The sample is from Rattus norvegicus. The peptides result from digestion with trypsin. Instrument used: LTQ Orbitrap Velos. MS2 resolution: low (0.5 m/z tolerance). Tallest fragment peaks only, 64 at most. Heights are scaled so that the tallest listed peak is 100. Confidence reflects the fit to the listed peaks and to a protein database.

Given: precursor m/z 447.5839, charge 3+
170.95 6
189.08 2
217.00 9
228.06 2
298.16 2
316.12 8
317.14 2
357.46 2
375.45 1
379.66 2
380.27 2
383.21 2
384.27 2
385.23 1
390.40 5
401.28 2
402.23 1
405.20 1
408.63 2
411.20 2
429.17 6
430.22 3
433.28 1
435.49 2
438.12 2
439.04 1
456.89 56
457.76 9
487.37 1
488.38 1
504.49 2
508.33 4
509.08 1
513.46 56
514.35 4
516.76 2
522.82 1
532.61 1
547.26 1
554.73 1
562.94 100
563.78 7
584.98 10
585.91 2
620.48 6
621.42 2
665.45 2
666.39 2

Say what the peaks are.
a2 (189.08), b2 (217.00), b3-H2O (298.16), b3 (316.12), b4 (429.17), y8++ (456.89), y9++ (513.46), y10++ (562.94), y11++ (620.48)

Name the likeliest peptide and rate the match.
1. TDVLPGHLGYLR, 99%

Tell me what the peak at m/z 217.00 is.
The peak at m/z 217.00 is assigned to b2, which represents the first 2 residues (TD), charge 1+.

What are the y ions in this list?
y8, y9, y10 and y11.

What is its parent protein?
Retinol-binding protein 3 (Rbp3, G3V8Q4), residues 734 to 745.

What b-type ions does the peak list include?
b2, b3 and b4.